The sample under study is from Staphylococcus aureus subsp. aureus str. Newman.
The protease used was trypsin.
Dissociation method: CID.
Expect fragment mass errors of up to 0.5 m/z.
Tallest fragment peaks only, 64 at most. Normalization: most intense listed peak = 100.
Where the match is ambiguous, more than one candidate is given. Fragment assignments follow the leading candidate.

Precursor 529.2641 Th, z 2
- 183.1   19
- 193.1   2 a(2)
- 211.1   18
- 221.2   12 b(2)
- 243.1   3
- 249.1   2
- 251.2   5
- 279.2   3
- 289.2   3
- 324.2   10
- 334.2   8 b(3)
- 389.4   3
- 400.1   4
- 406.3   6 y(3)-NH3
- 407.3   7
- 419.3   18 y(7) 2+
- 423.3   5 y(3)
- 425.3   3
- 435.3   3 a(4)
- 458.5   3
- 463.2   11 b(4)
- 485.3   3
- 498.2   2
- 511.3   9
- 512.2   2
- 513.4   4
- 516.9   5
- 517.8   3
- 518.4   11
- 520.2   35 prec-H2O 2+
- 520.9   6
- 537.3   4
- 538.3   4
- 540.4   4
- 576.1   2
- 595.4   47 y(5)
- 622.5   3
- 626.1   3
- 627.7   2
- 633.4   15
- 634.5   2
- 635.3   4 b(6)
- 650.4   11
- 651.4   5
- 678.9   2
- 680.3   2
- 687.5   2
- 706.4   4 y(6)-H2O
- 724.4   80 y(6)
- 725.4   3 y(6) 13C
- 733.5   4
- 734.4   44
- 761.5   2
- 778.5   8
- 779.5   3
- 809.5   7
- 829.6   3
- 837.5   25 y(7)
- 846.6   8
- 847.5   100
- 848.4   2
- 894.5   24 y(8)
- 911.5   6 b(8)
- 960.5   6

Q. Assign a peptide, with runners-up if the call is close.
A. YGIEGDLYK (0.99)

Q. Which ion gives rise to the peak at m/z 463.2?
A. m/z: 463.2 | Ion: b(4) | Description: the first 4 residues (YGIE), charge 1+